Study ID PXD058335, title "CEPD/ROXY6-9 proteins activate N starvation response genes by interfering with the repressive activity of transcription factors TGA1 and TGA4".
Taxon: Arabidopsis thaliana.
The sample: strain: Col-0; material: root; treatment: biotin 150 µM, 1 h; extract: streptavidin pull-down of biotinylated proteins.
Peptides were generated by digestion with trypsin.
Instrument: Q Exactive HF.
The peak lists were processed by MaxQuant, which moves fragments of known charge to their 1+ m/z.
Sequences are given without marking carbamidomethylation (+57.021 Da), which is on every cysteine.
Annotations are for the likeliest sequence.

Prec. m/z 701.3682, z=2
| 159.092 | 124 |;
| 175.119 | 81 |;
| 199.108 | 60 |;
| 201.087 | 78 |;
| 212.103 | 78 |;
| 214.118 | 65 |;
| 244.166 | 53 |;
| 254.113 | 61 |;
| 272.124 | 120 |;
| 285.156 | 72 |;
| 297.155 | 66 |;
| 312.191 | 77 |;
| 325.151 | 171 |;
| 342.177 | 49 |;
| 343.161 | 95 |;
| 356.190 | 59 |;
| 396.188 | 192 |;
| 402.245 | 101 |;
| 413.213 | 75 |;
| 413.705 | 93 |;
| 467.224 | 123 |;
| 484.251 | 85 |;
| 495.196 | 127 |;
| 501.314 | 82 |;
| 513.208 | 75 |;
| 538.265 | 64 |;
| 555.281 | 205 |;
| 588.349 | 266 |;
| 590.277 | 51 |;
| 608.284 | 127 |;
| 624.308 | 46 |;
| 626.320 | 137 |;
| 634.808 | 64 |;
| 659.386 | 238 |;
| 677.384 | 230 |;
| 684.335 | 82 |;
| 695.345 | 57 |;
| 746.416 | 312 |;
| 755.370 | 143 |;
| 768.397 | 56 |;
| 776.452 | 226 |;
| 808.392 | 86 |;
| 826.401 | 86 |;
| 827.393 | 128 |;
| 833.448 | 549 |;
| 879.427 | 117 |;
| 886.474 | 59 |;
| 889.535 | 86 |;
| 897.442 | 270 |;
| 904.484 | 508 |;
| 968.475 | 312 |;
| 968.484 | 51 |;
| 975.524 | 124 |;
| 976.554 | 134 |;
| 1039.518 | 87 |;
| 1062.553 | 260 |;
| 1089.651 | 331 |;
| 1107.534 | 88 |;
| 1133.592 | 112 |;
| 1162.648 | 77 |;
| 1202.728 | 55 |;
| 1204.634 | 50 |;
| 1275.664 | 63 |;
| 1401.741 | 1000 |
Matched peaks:
  677.384 y6
  776.452 y7
  889.535 y8
  1162.648 y10
  513.208 b4
  495.196 b4-H2O
  608.284 b5-H2O
  212.103 a2
  1401.741 prec
  159.092 imm W
Rank 1: [Gln->pyro-Glu]-QQWSLVSVESKK (probable)
Modified residues: cyclisation to pyroglutamate on the N-terminus; Calculated monoisotopic mass: 1400.7300 Da; Mass error: -5.8 ppm; Explained intensity: 23%; Bonds covered: 4 of 11; Measured neutral mass: 1400.722 Da